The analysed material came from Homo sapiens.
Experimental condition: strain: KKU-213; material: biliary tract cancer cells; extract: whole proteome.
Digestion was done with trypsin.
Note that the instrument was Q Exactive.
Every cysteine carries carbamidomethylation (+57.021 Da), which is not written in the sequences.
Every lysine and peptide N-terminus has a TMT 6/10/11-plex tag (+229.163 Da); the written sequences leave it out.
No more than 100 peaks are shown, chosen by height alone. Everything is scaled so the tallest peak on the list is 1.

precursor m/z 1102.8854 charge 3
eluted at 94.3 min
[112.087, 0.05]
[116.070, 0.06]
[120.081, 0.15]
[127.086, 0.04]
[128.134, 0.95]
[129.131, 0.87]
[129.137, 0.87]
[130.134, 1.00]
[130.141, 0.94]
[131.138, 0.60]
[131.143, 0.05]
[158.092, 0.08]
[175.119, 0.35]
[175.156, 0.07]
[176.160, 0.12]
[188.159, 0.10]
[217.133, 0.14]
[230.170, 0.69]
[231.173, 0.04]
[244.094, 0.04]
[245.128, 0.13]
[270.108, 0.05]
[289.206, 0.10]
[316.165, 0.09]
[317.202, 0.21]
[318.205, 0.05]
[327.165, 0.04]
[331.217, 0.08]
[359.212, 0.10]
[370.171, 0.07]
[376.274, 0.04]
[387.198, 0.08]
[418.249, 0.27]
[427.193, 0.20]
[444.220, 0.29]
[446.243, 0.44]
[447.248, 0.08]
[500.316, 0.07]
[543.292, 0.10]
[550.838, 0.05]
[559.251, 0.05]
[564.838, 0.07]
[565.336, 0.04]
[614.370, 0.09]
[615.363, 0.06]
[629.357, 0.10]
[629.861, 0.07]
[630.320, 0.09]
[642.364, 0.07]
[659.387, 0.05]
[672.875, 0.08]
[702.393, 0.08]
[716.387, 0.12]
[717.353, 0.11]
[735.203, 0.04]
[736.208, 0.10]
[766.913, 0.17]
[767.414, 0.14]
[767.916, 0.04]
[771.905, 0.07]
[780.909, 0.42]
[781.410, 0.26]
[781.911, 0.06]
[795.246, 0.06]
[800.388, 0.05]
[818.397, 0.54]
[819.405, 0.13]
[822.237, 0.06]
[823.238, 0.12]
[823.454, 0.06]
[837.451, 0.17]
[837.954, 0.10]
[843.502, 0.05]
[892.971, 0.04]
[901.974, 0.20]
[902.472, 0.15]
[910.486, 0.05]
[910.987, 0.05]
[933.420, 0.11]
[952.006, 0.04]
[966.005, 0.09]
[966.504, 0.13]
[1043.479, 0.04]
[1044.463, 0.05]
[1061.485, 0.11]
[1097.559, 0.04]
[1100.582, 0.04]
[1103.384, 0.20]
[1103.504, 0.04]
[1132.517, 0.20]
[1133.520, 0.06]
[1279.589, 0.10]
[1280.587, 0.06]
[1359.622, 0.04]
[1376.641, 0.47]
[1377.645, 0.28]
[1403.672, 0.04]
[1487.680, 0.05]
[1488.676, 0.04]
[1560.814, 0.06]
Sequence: SEPVKEESSELEQPFAQDTSSVGPDR (firm)
Mods: only the fixed ones
Mass error: +1.2 ppm
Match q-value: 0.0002
Fragment matches:
m/z 130.134: reporter ion
m/z 128.134: reporter ion
m/z 130.141: reporter ion
m/z 129.131: reporter ion
m/z 129.137: reporter ion
m/z 230.170: whole tag
m/z 131.138: reporter ion
m/z 818.397: y8
m/z 1376.641: y13
m/z 446.243: b2
m/z 780.909: b10++
m/z 175.119: y1
m/z 444.220: y4
m/z 1377.645: y13 isotope
m/z 418.249: a2
m/z 781.410: b10++ isotope
m/z 317.202: b1
m/z 1132.517: y11
m/z 427.193: y4-NH3
m/z 901.974: b12++
m/z 837.451: b11++
m/z 120.081: F immonium
m/z 902.472: b12++ isotope
m/z 217.133: PF-CO internal
m/z 966.504: b13++ isotope
m/z 819.405: y8 isotope
m/z 245.128: PF internal
m/z 716.387: b9++
m/z 933.420: y9
m/z 1061.485: y10
m/z 717.353: y7
m/z 629.357: b7++
m/z 289.206: a1
m/z 1279.589: y12
m/z 837.954: b11++ isotope
m/z 543.292: b3
m/z 630.320: y6
m/z 316.165: PFA internal
m/z 614.370: a4
m/z 966.005: b13++
m/z 672.875: b8++
m/z 447.248: b2 isotope
m/z 387.198: y3
m/z 158.092: y1-NH3
m/z 500.316: b5++
m/z 771.905: b10-H2O++
m/z 629.861: b7++ isotope
m/z 370.171: y3-NH3
m/z 642.364: b4
m/z 564.838: b6++
m/z 1133.520: y11 isotope
m/z 1280.587: y12 isotope
m/z 781.911: b10++ 2nd isotope
m/z 1560.814: b10
m/z 1487.680: y14-NH3
m/z 112.087: R-NH3 immonium
m/z 270.108: GPD internal
m/z 1044.463: y10-NH3
m/z 131.143: reporter ion
m/z 800.388: y8-H2O
m/z 318.205: b1 isotope
m/z 559.251: PFAQD internal
m/z 1043.479: y10-H2O
m/z 892.971: b12-H2O++
m/z 1488.676: y14-NH3 isotope
m/z 244.094: QD internal
m/z 231.173: whole tag isotope
m/z 565.336: b6++ isotope
m/z 1359.622: y13-NH3